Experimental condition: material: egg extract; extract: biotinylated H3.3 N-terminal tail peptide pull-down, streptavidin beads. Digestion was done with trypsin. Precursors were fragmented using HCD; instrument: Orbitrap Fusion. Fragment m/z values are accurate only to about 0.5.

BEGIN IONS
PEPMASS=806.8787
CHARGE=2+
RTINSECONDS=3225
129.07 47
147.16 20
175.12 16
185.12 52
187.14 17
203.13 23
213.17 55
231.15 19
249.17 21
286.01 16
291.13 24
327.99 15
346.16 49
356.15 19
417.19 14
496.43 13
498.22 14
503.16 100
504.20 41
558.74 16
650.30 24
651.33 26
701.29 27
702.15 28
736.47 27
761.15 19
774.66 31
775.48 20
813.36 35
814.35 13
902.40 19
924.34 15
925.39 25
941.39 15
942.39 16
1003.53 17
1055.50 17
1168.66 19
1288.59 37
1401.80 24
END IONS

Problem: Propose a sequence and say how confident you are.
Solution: TEDVNLQYFPDSGK
How sure: very strong, 99%

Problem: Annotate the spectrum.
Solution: y1 at 147.16 | y3 at 291.13 | y5 at 503.16 | y6 at 650.30 | y7 at 813.36 | y8 at 941.39 | y10 at 1168.66 | b2 at 231.15 | b3 at 346.16 | y1-H2O at 129.07 | y2-NH3 at 187.14 | y8-NH3 at 924.34 | b2-H2O at 213.17 | b3-H2O at 327.99 | a2 at 203.13 | a4 at 417.19 | y5 isotope at 504.20 | y7 isotope at 814.35

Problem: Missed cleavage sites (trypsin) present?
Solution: No missed sites.

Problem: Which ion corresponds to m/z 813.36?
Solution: m/z 813.36 is assigned as y7, that is, the last 7 residues (YFPDSGK), charge 1+.

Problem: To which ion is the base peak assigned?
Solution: The ion y5 gives the peak at m/z 503.16; it corresponds to the last 5 residues (PDSGK), charge 1+.